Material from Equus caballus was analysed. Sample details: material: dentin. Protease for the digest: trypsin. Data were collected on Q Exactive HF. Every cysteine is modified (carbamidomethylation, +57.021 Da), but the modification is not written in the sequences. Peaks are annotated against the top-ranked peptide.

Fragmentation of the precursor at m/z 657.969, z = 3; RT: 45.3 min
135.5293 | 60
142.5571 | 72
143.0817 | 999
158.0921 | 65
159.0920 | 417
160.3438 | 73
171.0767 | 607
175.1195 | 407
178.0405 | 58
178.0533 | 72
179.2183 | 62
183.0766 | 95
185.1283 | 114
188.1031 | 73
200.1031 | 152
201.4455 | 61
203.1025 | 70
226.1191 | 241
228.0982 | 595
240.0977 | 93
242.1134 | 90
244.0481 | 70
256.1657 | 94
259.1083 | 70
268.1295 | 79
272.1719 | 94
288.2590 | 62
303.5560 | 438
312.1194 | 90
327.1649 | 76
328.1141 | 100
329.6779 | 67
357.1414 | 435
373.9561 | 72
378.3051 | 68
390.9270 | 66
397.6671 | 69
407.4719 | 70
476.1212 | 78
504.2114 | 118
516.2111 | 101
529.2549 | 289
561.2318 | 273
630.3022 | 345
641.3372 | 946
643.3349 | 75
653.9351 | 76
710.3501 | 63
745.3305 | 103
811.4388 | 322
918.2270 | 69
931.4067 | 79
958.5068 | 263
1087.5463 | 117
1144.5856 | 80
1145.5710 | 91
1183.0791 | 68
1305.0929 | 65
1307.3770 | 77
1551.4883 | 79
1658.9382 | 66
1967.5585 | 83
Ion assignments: 175.1195 is y1, 272.1719 is y2, 529.2549 is y4, 630.3022 is y5, 745.3305 is y6, 931.4067 is y7, 226.1191 is b2, 327.1649 is b3, 158.0921 is y1-NH3, 159.0920 is Imm-W
Assignment: PQTLDTEQQWDTPCPR [99%]
Modifications: only the fixed ones; Molecular formula: C83H126N24O30S; Intensity explained: 20%; Protein match: Olfactomedin like 3 (OLFML3, A0A5F5PWX1); Species: Equus caballus; Specificity: one end was not made by the enzyme; Order taken from the database: P1-Q2, L4-Q9, P13-C14